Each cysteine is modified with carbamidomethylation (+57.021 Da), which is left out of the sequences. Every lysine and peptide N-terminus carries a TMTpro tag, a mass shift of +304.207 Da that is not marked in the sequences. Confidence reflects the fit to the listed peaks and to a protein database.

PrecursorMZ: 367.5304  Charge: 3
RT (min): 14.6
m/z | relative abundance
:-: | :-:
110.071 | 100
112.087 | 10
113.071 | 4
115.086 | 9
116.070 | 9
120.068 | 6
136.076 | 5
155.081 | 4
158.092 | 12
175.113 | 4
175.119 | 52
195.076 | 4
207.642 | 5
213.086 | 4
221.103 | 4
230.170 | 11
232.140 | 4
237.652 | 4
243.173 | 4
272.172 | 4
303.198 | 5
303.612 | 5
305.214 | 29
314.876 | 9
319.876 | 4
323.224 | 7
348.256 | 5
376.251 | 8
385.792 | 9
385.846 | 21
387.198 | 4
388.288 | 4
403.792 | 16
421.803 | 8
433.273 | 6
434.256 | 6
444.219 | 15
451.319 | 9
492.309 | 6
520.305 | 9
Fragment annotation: 175.119 -> y1; 387.198 -> y3; 444.219 -> y4; 376.251 -> b1; 433.273 -> b2; 520.305 -> b3; 158.092 -> y1-NH3; 348.256 -> a1; 492.309 -> a3; 155.081 -> GP internal; 213.086 -> PD internal; 110.071 -> imm H; 112.087 -> imm R-NH3; 305.214 -> cleaved tag
Match: AGSHGPDR
Confidence in the match: 98%
Formula: C39[13C]7H74N14[15N]2O15
Error: -0.1 ppm
Backbone bonds with an ion: 6 of 7
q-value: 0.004
Observed mass: 1099.569 Da
Stretches of unproven order: P6-D7

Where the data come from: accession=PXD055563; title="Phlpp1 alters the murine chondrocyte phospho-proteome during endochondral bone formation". The biological source of the sample is Mus musculus. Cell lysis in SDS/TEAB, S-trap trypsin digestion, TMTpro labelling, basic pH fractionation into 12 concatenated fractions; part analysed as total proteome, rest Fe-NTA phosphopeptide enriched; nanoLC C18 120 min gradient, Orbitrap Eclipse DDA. Cleavage enzyme: trypsin.